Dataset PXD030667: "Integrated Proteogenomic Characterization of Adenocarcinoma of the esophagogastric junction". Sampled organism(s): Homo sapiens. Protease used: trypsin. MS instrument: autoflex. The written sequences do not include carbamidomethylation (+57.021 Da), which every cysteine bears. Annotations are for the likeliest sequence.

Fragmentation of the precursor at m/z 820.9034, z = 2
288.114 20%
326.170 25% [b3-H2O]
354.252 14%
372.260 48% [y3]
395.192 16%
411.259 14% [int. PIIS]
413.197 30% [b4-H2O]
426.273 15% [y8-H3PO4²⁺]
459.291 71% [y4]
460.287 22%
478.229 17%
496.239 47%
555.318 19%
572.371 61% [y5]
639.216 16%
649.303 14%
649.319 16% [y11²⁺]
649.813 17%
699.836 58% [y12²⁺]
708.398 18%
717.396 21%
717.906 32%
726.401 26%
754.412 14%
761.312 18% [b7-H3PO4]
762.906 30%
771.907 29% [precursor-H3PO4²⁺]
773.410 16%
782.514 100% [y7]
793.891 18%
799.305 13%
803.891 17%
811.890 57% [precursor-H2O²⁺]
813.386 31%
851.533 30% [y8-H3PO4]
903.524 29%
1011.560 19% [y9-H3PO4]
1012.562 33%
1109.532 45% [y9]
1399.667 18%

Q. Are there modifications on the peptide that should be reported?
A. Yes, the peptide bears phosphorylation on S7.

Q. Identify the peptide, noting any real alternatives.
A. {"ELTSTCS[Phospho]PIISKPK": "confident, 99%"}

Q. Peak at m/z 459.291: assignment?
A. Ion y4 is the peak at m/z 459.291: the last 4 residues (SKPK), charge 1+.

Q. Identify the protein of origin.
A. Heat shock 70 kDa protein 4 (HSPA4, P34932), residues 774 to 787.

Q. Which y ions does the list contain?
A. y3, y4, y5, y7, y9, y11 and y12.

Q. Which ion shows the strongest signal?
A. Identity of m/z 782.514: y7 - the last 7 residues (PIISKPK), charge 1+.